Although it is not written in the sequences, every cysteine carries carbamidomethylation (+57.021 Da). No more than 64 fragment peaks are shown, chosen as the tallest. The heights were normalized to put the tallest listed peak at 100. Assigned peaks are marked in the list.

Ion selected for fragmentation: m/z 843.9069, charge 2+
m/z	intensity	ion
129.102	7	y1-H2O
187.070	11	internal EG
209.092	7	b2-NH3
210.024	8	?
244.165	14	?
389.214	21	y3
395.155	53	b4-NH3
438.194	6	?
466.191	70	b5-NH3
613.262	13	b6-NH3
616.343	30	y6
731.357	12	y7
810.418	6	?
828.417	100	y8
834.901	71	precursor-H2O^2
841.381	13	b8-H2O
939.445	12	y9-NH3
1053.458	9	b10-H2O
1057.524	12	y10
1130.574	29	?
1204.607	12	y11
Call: QPEGAFTQPN[Deamidated]GAVNQK
Confidence: fairly high
Modified residues: deamidation on N10
Chemical formula: C72H111N21O26
Calculated monoisotopic mass: 1685.8009 Da
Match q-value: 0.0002
Order not fixed by the main ion series: Q1-A5, T7-Q8, G11-V13, N14-K16

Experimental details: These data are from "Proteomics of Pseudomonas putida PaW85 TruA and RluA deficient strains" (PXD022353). The biological source of the sample is Pseudomonas putida KT2440. The sample: strain: PaW85 (KT2440 isogenic); material: whole cells; genotype: truA deletion; medium: M9 glucose + casamino acids; time: mid-log phase. Enzyme used for proteolysis: trypsin. Instrument = LTQ Orbitrap XL.